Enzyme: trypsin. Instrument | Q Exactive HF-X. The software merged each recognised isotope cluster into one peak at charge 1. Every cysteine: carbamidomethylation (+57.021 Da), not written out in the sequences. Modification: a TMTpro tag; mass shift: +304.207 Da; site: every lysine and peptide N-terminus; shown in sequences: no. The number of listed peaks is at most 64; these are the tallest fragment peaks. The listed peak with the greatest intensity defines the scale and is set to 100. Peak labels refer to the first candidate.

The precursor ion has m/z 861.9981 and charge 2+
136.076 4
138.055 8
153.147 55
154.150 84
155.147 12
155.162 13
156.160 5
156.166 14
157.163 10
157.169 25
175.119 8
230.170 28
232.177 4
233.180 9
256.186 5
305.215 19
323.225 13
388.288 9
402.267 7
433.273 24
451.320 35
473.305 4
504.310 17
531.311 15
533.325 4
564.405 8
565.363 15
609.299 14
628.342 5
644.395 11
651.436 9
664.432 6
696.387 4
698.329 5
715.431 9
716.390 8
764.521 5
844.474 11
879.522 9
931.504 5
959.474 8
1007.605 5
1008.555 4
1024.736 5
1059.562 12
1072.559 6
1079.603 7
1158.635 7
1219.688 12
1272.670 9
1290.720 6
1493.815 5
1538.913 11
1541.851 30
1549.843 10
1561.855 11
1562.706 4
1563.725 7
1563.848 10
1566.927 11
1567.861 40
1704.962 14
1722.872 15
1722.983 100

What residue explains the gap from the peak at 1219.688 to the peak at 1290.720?
It works out to 71.032, which fits alanine (A) (residue mass 71.037).

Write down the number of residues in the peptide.
The peptide has 10 residues.

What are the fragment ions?
- 451.320: y1
- 564.405: y2
- 651.436: y3
- 764.521: y4
- 1007.605: y6
- 1219.688: y8
- 1290.720: y9
- 433.273: b1
- 504.310: b2
- 716.390: b4
- 959.474: b6
- 1072.559: b7
- 1272.670: b9
- 1722.983: p
- 305.215: tag ion

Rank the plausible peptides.
QAPDNELSIK (prob. 0.99)